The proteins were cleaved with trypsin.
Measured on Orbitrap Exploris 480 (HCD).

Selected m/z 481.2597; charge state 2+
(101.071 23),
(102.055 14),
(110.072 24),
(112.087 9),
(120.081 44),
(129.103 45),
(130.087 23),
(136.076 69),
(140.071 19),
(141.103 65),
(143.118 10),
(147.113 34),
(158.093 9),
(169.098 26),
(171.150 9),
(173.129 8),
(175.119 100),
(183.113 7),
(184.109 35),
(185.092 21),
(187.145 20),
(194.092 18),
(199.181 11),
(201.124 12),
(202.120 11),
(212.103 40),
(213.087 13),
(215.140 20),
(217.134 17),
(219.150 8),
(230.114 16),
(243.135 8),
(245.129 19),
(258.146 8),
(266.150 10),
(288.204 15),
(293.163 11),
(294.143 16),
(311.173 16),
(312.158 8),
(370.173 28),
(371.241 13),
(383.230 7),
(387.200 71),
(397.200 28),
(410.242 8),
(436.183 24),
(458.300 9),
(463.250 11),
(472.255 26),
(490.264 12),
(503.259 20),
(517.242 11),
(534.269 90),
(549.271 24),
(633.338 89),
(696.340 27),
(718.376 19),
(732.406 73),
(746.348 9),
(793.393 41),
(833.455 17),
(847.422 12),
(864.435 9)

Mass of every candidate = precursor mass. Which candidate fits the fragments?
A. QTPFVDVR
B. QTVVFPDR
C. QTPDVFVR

QTVVFPDR, choice B.

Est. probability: 0.99
Peak labels: y1+ at 175.119; y4+ at 534.269; y5+ at 633.338; y6+ at 732.406; y3+ at 387.200; imm F at 120.081; b2-H2O+ at 212.103; y3-NH3+ at 370.173; precursor-H2O++ at 472.255; a1+ at 101.071; internal FP at 245.129; internal FP-CO at 217.134; y7+ at 833.455; b3-H2O+ at 311.173; b2+ at 230.114; b2-NH3+ at 213.087; internal TV at 201.124; a2+ at 202.120; y4-NH3+ at 517.242; y1-NH3+ at 158.093; imm R-NH3 at 112.087; internal TV-CO at 173.129; b4-H2O+ at 410.242; b3-NH3+ at 312.158; internal TV-H2O at 183.113